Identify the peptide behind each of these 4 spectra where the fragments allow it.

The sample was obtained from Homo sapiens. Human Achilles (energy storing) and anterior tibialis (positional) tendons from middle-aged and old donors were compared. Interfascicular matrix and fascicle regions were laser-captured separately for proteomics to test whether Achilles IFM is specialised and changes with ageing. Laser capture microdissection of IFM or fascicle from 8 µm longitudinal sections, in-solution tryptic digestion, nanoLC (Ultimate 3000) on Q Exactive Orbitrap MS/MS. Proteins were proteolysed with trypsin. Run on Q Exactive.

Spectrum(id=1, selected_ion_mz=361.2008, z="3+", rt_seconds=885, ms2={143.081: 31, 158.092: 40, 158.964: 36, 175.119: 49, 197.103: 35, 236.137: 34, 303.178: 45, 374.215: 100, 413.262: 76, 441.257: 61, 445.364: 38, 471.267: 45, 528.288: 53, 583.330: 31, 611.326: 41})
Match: VASRGGHLER, high
PTMs: none | Molecular formula: C44H76N18O14 | Protein: Echinoderm microtubule-associated protein-like 6 (EML6, Q6ZMW3) | Location: 1499-1508 | Organism: Homo sapiens | Order not shown by the fragments: V1-G5, H7-E9
Marked peaks: {"175.119": "y1", "611.326": "y5", "471.267": "b5", "236.137": "b5(2+)", "528.288": "b6", "158.092": "y1-17"}

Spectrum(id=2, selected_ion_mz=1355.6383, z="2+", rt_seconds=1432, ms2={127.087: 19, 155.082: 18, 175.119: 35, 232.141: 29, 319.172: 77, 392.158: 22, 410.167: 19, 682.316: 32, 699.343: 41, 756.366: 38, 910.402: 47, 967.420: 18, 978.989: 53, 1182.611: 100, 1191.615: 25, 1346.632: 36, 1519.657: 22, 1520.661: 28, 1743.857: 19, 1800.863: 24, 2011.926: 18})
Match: (pyro)-QGPSGASGERGPPGPM(ox)GPPGLAGPPGESGR, high
PTMs: cyclisation to pyroglutamate on the N-terminus and oxidation on M16 | Molecular formula: C113H176N36O40S | Protein: Collagen alpha-1(I) chain (COL1A1, P02452) | Location: 985-1014 | Organism: Homo sapiens | Order not shown by the fragments: Q1-G5, A6-E9, P12-G17, P18-A22, P24-E27
Marked peaks: {"175.119": "y1", "232.141": "y2", "319.172": "y3", "699.343": "y7", "756.366": "y8", "1191.615": "y13", "1743.857": "y19", "1800.863": "y20", "978.989": "y21(2+)", "410.167": "b5", "910.402": "b10", "967.420": "b11", "1519.657": "b17", "2011.926": "b23", "682.316": "y7-17", "392.158": "b5-18", "1346.632": "precursor-18(2+)", "127.087": "internal-GP-28", "155.082": "internal-GP", "1520.661": "b17 13C"}

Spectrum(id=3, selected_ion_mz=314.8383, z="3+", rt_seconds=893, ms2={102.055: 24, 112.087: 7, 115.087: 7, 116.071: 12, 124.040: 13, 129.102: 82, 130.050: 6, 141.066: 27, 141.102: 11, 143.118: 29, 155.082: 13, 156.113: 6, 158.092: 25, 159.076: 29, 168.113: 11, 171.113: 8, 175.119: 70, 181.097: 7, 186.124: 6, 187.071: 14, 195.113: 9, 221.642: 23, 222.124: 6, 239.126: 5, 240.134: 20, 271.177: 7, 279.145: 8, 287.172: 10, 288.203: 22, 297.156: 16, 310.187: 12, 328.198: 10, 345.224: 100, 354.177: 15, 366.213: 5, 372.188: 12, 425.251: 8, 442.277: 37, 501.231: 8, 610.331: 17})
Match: GEKGEPGLR, high
PTMs: none | Molecular formula: C39H67N13O14 | Protein: Collagen alpha-2(I) chain (COL1A2, P08123) | Location: 655-663 | Organism: Homo sapiens | Order not shown by the fragments: G1-E2, K3-G4
Marked peaks: {"175.119": "y1", "288.203": "y2", "345.224": "y3", "442.277": "y4", "221.642": "y4(2+)", "187.071": "b2", "372.188": "b4", "501.231": "b5", "158.092": "y1-17", "271.177": "y2-17", "328.198": "y3-17", "425.251": "y4-17", "610.331": "y6-18", "297.156": "b3-18", "354.177": "b4-18", "159.076": "a2", "287.172": "a3", "143.118": "internal-GL-28", "155.082": "internal-PG", "171.113": "internal-GL", "186.124": "internal-KG", "102.055": "imm(E)", "112.087": "imm(R-17)"}

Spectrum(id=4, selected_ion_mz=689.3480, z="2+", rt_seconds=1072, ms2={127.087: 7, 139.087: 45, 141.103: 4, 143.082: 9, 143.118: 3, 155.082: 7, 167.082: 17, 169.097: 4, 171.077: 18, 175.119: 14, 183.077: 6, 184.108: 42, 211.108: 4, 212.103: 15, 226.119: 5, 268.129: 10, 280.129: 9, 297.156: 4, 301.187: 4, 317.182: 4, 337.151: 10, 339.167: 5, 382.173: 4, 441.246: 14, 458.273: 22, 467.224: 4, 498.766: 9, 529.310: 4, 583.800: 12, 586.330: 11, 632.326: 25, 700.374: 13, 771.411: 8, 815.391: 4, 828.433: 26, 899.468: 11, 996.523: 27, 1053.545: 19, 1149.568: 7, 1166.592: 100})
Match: unidentified